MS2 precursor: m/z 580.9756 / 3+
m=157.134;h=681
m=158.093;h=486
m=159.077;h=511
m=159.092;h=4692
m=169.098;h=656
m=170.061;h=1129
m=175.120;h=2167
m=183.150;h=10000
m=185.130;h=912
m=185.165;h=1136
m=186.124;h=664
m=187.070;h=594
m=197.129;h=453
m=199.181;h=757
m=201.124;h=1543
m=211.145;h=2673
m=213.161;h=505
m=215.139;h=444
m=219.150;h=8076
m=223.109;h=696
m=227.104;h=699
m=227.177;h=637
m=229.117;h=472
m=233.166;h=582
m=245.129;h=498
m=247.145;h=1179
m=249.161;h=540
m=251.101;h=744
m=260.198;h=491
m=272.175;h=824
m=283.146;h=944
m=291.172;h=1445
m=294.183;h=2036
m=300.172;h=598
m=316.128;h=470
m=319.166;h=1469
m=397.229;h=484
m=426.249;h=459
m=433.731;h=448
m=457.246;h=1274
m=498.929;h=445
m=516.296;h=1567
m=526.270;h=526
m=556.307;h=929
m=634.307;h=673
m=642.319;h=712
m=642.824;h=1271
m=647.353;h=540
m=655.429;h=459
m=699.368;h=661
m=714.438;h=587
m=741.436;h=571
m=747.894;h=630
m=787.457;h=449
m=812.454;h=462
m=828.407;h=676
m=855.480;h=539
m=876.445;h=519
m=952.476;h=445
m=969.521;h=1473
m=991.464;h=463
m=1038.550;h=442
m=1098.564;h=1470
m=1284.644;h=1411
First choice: FVPLWENNK[Carbamidomethyl]VYFK
Reliability: 0.75
Peak labels:
m=157.134;h=681 [?]
m=158.093;h=486 [?]
m=159.077;h=511 [?]
m=159.092;h=4692 [imm(W)]
m=169.098;h=656 [?]
m=170.061;h=1129 [?]
m=175.120;h=2167 [?]
m=183.150;h=10000 [?]
m=185.130;h=912 [?]
m=185.165;h=1136 [?]
m=186.124;h=664 [?]
m=187.070;h=594 [?]
m=197.129;h=453 [?]
m=199.181;h=757 [?]
m=201.124;h=1543 [?]
m=211.145;h=2673 [?]
m=213.161;h=505 [?]
m=215.139;h=444 [?]
m=219.150;h=8076 [a2]
m=223.109;h=696 [?]
m=227.104;h=699 [?]
m=227.177;h=637 [?]
m=229.117;h=472 [?]
m=233.166;h=582 [?]
m=245.129;h=498 [?]
m=247.145;h=1179 [b2]
m=249.161;h=540 [?]
m=251.101;h=744 [?]
m=260.198;h=491 [?]
m=272.175;h=824 [?]
m=283.146;h=944 [?]
m=291.172;h=1445 [?]
m=294.183;h=2036 [y2]
m=300.172;h=598 [?]
m=316.128;h=470 [?]
m=319.166;h=1469 [?]
m=397.229;h=484 [?]
m=426.249;h=459 [?]
m=433.731;h=448 [?]
m=457.246;h=1274 [y3]
m=498.929;h=445 [y11+++]
m=516.296;h=1567 [?]
m=526.270;h=526 [int. PLWE]
m=556.307;h=929 [?]
m=634.307;h=673 [y9-NH3++]
m=642.319;h=712 [?]
m=642.824;h=1271 [y9++]
m=647.353;h=540 [?]
m=655.429;h=459 [?]
m=699.368;h=661 [y10++]
m=714.438;h=587 [?]
m=741.436;h=571 [y5]
m=747.894;h=630 [y11++]
m=787.457;h=449 [?]
m=812.454;h=462 [?]
m=828.407;h=676 [?]
m=855.480;h=539 [y6]
m=876.445;h=519 [?]
m=952.476;h=445 [?]
m=969.521;h=1473 [y7]
m=991.464;h=463 [?]
m=1038.550;h=442 [?]
m=1098.564;h=1470 [y8]
m=1284.644;h=1411 [y9]

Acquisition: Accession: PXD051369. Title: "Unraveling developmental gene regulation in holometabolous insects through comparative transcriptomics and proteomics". Derived from Bombyx mori. Recorded for this sample: material: whole animal; time: pupa, day 3 post-pupation; stage: pupa. Proteolysis was carried out with trypsin. Data were collected with HCD fragmentation on Orbitrap Exploris 480.